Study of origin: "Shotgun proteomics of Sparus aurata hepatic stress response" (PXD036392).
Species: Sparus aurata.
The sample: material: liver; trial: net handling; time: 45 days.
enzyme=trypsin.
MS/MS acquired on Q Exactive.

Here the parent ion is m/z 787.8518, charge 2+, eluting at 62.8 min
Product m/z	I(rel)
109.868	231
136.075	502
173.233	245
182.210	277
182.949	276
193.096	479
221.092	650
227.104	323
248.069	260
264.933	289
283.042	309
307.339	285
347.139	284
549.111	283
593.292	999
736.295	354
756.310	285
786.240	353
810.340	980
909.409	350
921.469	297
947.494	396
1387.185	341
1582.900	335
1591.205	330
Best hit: GYVSC[Carbamidomethyl]VVGC[Carbamidomethyl]PYEGK [high, 90%]
Elemental formula: C68H103N17O22S2; Monoisotopic mass: 1573.6905 Da; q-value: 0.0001; Protein match: hydroxymethylglutaryl-CoA lyase (HMGCL, A0A671W7H6); Taxon: Sparus aurata; Observed mass: 1573.689 Da; Stretches of unproven order: G1-Y2, V3-V6, G8-C9, P10-K14
Annotated peaks:
593.292 → y5
810.340 → y7
909.409 → y8
221.092 → b2
736.295 → y6-17
193.096 → a2
248.069 → internal-SC[Carbamidomethyl]
347.139 → internal-VSC[Carbamidomethyl]
136.075 → imm. Y